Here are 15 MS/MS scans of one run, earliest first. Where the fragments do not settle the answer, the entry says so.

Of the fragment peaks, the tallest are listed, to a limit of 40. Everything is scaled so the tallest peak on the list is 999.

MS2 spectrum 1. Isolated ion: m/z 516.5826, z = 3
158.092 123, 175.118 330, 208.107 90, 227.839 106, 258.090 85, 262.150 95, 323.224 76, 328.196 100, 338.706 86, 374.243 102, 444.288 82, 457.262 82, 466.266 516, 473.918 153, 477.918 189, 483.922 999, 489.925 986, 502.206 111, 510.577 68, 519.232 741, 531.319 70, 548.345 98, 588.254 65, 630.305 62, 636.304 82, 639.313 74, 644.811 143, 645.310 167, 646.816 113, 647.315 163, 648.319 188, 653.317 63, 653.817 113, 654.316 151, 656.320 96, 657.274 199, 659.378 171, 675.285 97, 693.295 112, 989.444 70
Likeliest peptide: [+304.2071]-RSQVSS[+79.9663]PC[+57.0215]SR
Confidence: 0.95
Formula: C52[13C]7H104N19[15N]2O23PS
Theoretical neutral mass: 1546.7248 Da
Explained intensity: 50%
Cleavages seen: 5 of 9
Protein match: Adenine DNA glycosylase (MUTYH, Q9UIF7)
Assignments:
mz,ion
158.092,y1-NH3+
175.118,y1+
258.090,internal PC[+57.0215]
262.150,y2+
338.706,b3++
466.266,b6-H3PO4++
483.922,parent-H3PO4+++
502.206,y4-NH3+
510.577,parent-H2O+++
519.232,y4+
531.319,b2-NH3+
548.345,b2+
588.254,y5-H3PO4+
659.378,b3-NH3+
675.285,y6-H3PO4+
989.444,y9-H3PO4+

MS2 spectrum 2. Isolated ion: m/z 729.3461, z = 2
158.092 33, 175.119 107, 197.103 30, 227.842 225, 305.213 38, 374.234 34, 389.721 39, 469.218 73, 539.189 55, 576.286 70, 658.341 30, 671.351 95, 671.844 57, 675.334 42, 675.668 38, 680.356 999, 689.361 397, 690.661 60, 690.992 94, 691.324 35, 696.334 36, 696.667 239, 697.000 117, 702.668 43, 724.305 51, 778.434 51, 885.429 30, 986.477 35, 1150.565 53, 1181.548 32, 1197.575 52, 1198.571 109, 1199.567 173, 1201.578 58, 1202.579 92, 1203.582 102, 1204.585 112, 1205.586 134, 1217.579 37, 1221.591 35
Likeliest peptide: [+304.2071]-S[+79.9663]TTAHSWQR
Confidence: 0.98
Formula: C53[13C]7H94N17[15N]2O21P
Theoretical neutral mass: 1456.6785 Da
Explained intensity: 33%
Cleavages seen: 4 of 8
Protein match: G patch domain-containing protein 8 (GPATCH8, Q9UKJ3)
Assignments:
mz,ion
158.092,y1-NH3+
175.119,y1+
305.213,whole tag
576.286,y4+
680.356,parent-H3PO4++
696.334,y5-NH3+
885.429,y7+
986.477,y8+

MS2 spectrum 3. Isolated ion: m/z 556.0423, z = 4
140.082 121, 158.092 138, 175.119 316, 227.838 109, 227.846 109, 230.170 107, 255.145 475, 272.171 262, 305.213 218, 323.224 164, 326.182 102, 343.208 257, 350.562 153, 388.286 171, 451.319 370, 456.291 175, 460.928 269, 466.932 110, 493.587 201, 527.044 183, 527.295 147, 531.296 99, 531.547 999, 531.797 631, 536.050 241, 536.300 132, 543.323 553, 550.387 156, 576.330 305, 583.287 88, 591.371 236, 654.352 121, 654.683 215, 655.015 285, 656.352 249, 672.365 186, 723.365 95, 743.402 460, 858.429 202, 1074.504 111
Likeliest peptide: [+304.2071]-K[+304.2071]RSS[+79.9663]SEDAESLAPR
Confidence: 0.55
Could also be: [+304.2071]-K[+304.2071]RS[+79.9663]SSEDAESLAPR, 0.40
The doubt is over which residue is modified.
Protein match: La-related protein 7 (LARP7, Q4G0J3)
Assignments (first sequence):
mz,ion
158.092,y1-NH3+
175.119,y1+
255.145,y2-NH3+
272.171,y2+
305.213,whole tag
326.182,y3-NH3+
343.208,y3+
456.291,y4+
493.587,b7+++
531.547,parent-H3PO4++++
531.797,parent-H3PO4++++ isotope
543.323,y5+
654.352,y6-H2O+
672.365,y6+
743.402,y7+
858.429,y8+
1074.504,y10+

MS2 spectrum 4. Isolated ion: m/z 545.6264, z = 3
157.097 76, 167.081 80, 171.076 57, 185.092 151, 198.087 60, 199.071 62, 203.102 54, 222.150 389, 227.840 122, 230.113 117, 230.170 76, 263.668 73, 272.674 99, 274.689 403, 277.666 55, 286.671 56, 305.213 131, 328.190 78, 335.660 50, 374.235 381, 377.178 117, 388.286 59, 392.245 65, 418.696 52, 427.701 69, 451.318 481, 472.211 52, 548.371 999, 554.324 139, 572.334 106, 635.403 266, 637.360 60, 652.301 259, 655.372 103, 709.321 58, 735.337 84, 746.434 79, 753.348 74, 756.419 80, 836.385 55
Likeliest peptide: [+304.2071]-S[+79.9663]PTTTQSPK[+304.2071]
Confidence: 0.99
Formula: C55[13C]14H118N13[15N]4O25P
Theoretical neutral mass: 1633.8573 Da
Explained intensity: 57%
Cleavages seen: 4 of 8
Protein match: E3 ubiquitin-protein ligase TRIP12 (TRIP12, Q14669)
Assignments:
mz,ion
157.097,internal SP-CO
167.081,internal SP-H2O
185.092,internal SP
203.102,internal TT
230.113,internal TQ
274.689,y2++
305.213,whole tag
451.318,y1+
472.211,b1+
548.371,y2+
572.334,b3-H3PO4+
635.403,y3+
652.301,b3-H2O+
746.434,y4-NH3+
753.348,b4-H2O+

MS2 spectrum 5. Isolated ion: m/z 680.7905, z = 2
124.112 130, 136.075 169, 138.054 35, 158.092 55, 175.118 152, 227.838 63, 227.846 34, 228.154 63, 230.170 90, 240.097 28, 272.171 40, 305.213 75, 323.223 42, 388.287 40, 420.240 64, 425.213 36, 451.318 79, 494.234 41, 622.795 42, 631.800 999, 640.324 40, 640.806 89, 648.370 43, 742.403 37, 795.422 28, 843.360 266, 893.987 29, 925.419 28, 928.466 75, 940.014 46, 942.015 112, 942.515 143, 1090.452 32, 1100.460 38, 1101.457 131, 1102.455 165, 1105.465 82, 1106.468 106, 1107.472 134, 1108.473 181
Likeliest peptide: [+304.2071]-DGYES[+79.9663]SYR
Confidence: 0.95
Formula: C49[13C]7H83N12[15N]2O23P
Theoretical neutral mass: 1359.5669 Da
Explained intensity: 47%
Cleavages seen: 4 of 7
Protein match: E3 ubiquitin-protein ligase Topors (TOPORS, Q9NS56)
Assignments:
mz,ion
136.075,Imm-Y
158.092,y1-NH3+
175.118,y1+
305.213,whole tag
420.240,b1+
425.213,y3+
494.234,y4-H3PO4+
631.800,parent-H3PO4++
640.324,b3+
843.360,y7-H3PO4+
925.419,b6-H3PO4+

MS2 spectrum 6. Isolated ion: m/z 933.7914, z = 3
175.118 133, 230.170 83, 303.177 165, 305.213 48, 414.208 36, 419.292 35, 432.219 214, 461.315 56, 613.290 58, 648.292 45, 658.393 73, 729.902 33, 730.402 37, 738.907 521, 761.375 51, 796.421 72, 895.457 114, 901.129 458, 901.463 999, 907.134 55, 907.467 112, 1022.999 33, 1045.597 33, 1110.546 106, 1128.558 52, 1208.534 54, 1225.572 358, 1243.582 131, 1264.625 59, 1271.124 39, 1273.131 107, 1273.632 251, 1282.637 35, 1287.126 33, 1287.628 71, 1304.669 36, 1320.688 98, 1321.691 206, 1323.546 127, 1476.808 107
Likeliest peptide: [+304.2071]-RQS[+79.9663]SSYDDPWK[+304.2071]ITDEQR
Confidence: 0.50
Could also be: [+304.2071]-RQSSS[+79.9663]YDDPWK[+304.2071]ITDEQR, 0.25; [+304.2071]-RQSS[+79.9663]SYDDPWK[+304.2071]ITDEQR, 0.20
The doubt is over which residue is modified.
Protein match: RalBP1-associated Eps domain-containing protein 1 (REPS1, Q96D71)
Assignments (first sequence):
mz,ion
175.118,y1+
303.177,y2+
305.213,whole tag
414.208,y3-H2O+
432.219,y3+
461.315,b1+
613.290,b8-H3PO4++
648.292,y5+
658.393,b3-H3PO4+
729.902,y9-H2O++
730.402,y9-NH3++
738.907,y9++
761.375,y6+
796.421,y10++
901.129,parent-H3PO4+++
901.463,parent-H3PO4+++ isotope
1045.597,internal PWK[+304.2071]ITD
1110.546,b7-H3PO4+
1225.572,b8-H3PO4+
1323.546,b8+
1476.808,y9+

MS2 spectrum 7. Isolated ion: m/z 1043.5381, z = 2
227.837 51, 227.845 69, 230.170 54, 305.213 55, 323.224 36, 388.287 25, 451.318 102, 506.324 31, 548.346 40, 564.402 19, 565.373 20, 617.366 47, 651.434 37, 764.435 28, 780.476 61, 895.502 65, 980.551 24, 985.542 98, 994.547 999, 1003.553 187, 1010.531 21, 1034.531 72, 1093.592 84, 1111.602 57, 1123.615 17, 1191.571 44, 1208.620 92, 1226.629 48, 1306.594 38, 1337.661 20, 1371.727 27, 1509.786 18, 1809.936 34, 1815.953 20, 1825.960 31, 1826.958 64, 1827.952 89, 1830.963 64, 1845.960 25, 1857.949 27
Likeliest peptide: [+304.2071]-SRS[+79.9663]FTLDDESLK[+304.2071]
Confidence: 0.95
Formula: C75[13C]14H147N18[15N]4O32P
Theoretical neutral mass: 2085.0640 Da
Explained intensity: 64%
Cleavages seen: 9 of 11
Protein match: Proline and serine-rich protein 2 (PROSER2, Q86WR7)
Assignments:
mz,ion
305.213,whole tag
451.318,y1+
548.346,b2+
564.402,y2+
617.366,b3-H3PO4+
651.434,y3+
764.435,b4-H3PO4+
780.476,y4+
895.502,y5+
994.547,parent-H3PO4++
1010.531,y6+
1034.531,parent-H2O++
1093.592,b7-H3PO4+
1123.615,y7+
1191.571,b7+
1208.620,b8-H3PO4+
1306.594,b8+
1337.661,b9-H3PO4+
1371.727,y9+

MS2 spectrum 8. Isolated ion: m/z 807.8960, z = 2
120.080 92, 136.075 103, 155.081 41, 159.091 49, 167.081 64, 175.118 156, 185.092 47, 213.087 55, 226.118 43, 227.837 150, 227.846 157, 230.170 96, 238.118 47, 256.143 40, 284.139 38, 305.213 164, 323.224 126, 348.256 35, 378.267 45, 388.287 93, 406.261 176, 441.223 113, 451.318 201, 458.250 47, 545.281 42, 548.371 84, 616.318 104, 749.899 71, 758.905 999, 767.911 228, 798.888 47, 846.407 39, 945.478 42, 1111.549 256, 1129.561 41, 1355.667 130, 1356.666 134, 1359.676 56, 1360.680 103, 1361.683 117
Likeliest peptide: [+304.2071]-TPS[+79.9663]VTEASPWR
Confidence: 0.90
Could also be: [+304.2071]-T[+79.9663]PSVTEASPWR, 0.05
The doubt is over which residue is modified.
Formula: C62[13C]7H109N16[15N]2O24P
Theoretical neutral mass: 1613.7775 Da
Explained intensity: 53%
Cleavages seen: 7 of 10
Protein match: Stonin-2 (STON2, Q8WXE9)
Assignments (first sequence):
mz,ion
159.091,Imm-W
167.081,internal SP-H2O
175.118,y1+
185.092,internal SP
256.143,internal PW-CO
284.139,internal PW
305.213,whole tag
378.267,a1+
406.261,b1+
441.223,y3-NH3+
458.250,y3+
545.281,y4+
616.318,y5+
758.905,parent-H3PO4++
798.888,parent-H2O++
846.407,y7+
945.478,y8+
1111.549,y10-H3PO4+

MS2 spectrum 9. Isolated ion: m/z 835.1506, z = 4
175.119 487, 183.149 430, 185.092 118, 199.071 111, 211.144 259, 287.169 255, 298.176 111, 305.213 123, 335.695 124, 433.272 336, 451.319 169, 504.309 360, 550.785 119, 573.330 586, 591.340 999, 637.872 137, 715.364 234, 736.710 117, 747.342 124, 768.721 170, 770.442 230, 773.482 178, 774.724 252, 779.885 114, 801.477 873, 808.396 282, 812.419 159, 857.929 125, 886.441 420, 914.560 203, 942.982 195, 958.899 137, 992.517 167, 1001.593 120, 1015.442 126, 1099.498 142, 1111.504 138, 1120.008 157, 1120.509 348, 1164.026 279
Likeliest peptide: [+304.2071]-QASPLISPLLNDQAC[+57.0215]PRT[+79.9663]DDEDEGRR
Confidence: 0.75
Could also be: [+304.2071]-QASPLIS[+79.9663]PLLNDQAC[+57.0215]PRTDDEDEGRR, 0.15
The doubt is over which residue is modified.
Protein match: FERM, ARHGEF and pleckstrin domain-containing protein 1 (FARP1, Q9Y4F1)
Assignments (first sequence):
mz,ion
175.119,y1+
183.149,internal PL-CO
185.092,internal SP
211.144,internal PL
298.176,internal SPL
305.213,whole tag
433.272,b1+
504.309,b2+
573.330,b3-H2O+
591.340,b3+
773.482,a5+
801.477,b5+
914.560,b6+
1001.593,b7+
1120.008,y19-H3PO4++
1120.509,y19-H3PO4++ isotope

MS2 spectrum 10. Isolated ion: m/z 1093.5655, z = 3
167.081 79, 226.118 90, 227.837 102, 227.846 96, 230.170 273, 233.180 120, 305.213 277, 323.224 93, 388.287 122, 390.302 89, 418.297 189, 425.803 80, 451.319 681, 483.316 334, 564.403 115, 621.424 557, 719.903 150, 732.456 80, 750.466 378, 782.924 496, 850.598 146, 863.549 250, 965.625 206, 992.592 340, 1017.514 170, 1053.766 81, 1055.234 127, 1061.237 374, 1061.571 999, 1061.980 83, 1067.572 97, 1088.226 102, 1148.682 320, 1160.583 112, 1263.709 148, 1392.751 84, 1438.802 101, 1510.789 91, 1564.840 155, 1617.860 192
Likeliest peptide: [+304.2071]-IK[+304.2071]NENTEGS[+79.9663]PQEDGVELEGLK[+304.2071]
Confidence: 0.90
Could also be: [+304.2071]-IK[+304.2071]NENT[+79.9663]EGSPQEDGVELEGLK[+304.2071], 0.10
The doubt is over which residue is modified.
Formula: C119[13C]21H232N29[15N]6O51P
Theoretical neutral mass: 3277.6901 Da
Explained intensity: 47%
Cleavages seen: 12 of 20
Protein match: DNA topoisomerase 2-alpha (TOP2A, P11388)
Assignments (first sequence):
mz,ion
226.118,internal PQ
305.213,whole tag
390.302,a1+
418.297,b1+
425.803,b2++
451.319,y1+
564.403,y2+
621.424,y3+
732.456,y4-H2O+
750.466,y4+
850.598,b2+
863.549,y5+
992.592,y6+
1148.682,y8+
1263.709,y9+
1392.751,y10+
1617.860,y12+

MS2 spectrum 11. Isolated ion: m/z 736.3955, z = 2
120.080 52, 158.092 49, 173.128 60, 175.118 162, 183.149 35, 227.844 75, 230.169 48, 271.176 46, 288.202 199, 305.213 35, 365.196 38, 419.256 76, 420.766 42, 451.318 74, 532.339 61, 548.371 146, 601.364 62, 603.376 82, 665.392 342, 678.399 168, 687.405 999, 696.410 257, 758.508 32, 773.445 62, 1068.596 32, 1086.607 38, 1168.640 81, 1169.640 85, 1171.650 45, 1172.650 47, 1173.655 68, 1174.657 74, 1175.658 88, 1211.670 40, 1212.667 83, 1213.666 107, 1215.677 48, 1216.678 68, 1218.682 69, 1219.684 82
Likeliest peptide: [+304.2071]-NLATS[+79.9663]LAELR
Confidence: 0.70
Could also be: [+304.2071]-NLAT[+79.9663]SLAELR, 0.25
The doubt is over which residue is modified.
Protein match: Talin-2 (TLN2, Q9Y4G6)
Assignments (first sequence):
mz,ion
158.092,y1-NH3+
175.118,y1+
271.176,y2-NH3+
288.202,y2+
305.213,whole tag
419.256,b1+
532.339,b2+
601.364,y5+
603.376,b3+
687.405,parent-H3PO4++
773.445,b5-H3PO4+
1086.607,b8-H3PO4+

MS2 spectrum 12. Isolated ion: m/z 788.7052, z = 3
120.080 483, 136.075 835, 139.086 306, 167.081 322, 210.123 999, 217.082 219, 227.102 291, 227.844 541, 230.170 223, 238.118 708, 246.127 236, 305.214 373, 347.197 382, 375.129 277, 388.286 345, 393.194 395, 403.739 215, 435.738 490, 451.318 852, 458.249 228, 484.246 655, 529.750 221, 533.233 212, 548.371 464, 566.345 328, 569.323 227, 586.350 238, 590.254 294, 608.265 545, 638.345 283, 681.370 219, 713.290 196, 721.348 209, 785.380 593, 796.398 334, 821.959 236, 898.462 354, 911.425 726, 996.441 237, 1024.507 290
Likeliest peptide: [+304.2071]-TYS[+79.9663]M[+15.9949]IC[+57.0215]LAIDDDDK[+304.2071]
Confidence: 0.98
Formula: C85[13C]14H161N18[15N]4O37PS2
Theoretical neutral mass: 2363.0923 Da
Explained intensity: 36%
Cleavages seen: 8 of 13
Protein match: Rhophilin-2 (RHPN2, Q8IUC4)
Assignments:
mz,ion
136.075,Imm-Y
305.214,whole tag
451.318,y1+
566.345,y2+
569.323,b2+
638.345,b3-H3PO4+
681.370,y3+
785.380,b4-H3PO4+
796.398,y4+
898.462,b5-H3PO4+
911.425,y5+
996.441,b5+
1024.507,y6+

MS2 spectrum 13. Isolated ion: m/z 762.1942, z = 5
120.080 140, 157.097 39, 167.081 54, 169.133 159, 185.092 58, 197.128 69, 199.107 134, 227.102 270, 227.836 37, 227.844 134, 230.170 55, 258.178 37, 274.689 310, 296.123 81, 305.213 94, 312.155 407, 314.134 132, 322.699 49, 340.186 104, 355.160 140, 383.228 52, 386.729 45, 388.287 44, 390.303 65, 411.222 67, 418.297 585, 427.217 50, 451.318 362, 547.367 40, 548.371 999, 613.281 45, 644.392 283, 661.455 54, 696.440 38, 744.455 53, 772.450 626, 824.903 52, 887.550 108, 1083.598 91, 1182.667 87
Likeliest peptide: [+304.2071]-LPEQPVDVPS[+79.9663]EIADSSM[+15.9949]TRPQELPELPK[+304.2071]
Confidence: 0.30
Could also be: [+304.2071]-LPEQPVDVPSEIADS[+79.9663]SM[+15.9949]TRPQELPELPK[+304.2071], 0.25; [+304.2071]-LPEQPVDVPSEIADSS[+79.9663]M[+15.9949]TRPQELPELPK[+304.2071], 0.20; [+304.2071]-LPEQPVDVPSEIADSSM[+15.9949]T[+79.9663]RPQELPELPK[+304.2071], 0.10
The doubt is over which residue is modified.
Protein match: Protein SON (SON, P18583)
Assignments (first sequence):
mz,ion
169.133,internal PV-CO
197.128,internal PV
199.107,internal PE-CO
227.102,internal PE
274.689,y2++
305.213,whole tag
312.155,internal PVD
340.186,internal ELP
355.160,internal PEQ
390.303,a1+
411.222,internal PVDV
418.297,b1+
451.318,y1+
548.371,y2+
644.392,b3+
661.455,y3+
744.455,a4+
772.450,b4+
887.550,y5+
1083.598,b7+
1182.667,b8+

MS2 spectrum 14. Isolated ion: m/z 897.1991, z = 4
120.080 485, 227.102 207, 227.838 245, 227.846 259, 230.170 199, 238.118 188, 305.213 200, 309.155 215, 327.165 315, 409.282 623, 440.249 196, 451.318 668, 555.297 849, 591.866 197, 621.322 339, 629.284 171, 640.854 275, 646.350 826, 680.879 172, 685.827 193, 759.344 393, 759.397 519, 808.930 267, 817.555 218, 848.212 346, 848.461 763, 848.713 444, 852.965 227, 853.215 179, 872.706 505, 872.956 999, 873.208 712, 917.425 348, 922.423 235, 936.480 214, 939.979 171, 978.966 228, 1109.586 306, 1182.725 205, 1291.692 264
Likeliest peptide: [+304.2071]-RVTFGEDLS[+79.9663]PEVFDESLPANT[+79.9663]PLRK[+304.2071]
Confidence: 0.90
Formula: C141[13C]14H249N35[15N]4O53P2
Theoretical neutral mass: 3584.7814 Da
Explained intensity: 61%
Cleavages seen: 5 of 24
Protein match: Cell division cycle-associated protein 2 (CDCA2, Q69YH5)
Assignments:
mz,ion
120.080,Imm-F
227.102,internal PE
305.213,whole tag
409.282,y4++
451.318,y1+
555.297,b7++
591.866,y8-H3PO4++
640.854,y8++
646.350,b9-H3PO4++
759.397,b11-H3PO4++
808.930,b12-H3PO4++
817.555,y4+
872.706,parent-H3PO4++++
872.956,parent-H3PO4++++ isotope
873.208,parent-H3PO4++++ 2nd isotope
936.480,y13++
939.979,b14-H3PO4++
1109.586,b7+
1182.725,y8-H3PO4+
1291.692,b9-H3PO4+

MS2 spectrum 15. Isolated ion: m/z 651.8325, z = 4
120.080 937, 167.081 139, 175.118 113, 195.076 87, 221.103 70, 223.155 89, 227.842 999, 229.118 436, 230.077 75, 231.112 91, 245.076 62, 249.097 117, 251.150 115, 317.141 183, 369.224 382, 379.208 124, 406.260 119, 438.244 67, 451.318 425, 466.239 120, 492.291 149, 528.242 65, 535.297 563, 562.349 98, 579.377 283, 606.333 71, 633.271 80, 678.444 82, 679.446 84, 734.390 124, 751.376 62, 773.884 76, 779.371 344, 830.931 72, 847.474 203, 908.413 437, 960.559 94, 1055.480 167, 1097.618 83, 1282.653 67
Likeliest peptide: [+304.2071]-TEDEEFLIQHLLQAPS[+79.9663]PPR
Confidence: 0.99
Formula: C107[13C]7H180N27[15N]2O38P
Theoretical neutral mass: 2603.2957 Da
Explained intensity: 58%
Cleavages seen: 9 of 18
Protein match: Proline-rich protein 12 (PRR12, Q9ULL5)
Assignments:
mz,ion
120.080,Imm-F
175.118,y1+
223.155,internal HL-CO
245.076,internal ED
251.150,internal HL
317.141,y5++
369.224,y3+
379.208,internal IQH
406.260,b1+
438.244,y4-H3PO4+
492.291,internal LIQH
535.297,b2+
606.333,y6-H3PO4+
633.271,y5+
734.390,y7-H3PO4+
751.376,a4+
773.884,b10++
779.371,b4+
847.474,y8-H3PO4+
908.413,b5+
960.559,y9-H3PO4+
1055.480,b6+
1097.618,y10-H3PO4+

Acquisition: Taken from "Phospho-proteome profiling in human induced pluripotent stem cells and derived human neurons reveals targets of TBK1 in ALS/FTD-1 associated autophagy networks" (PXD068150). The sample was taken from Homo sapiens. Enzymatic digestion was performed using trypsin. Fragmentation mode: HCD.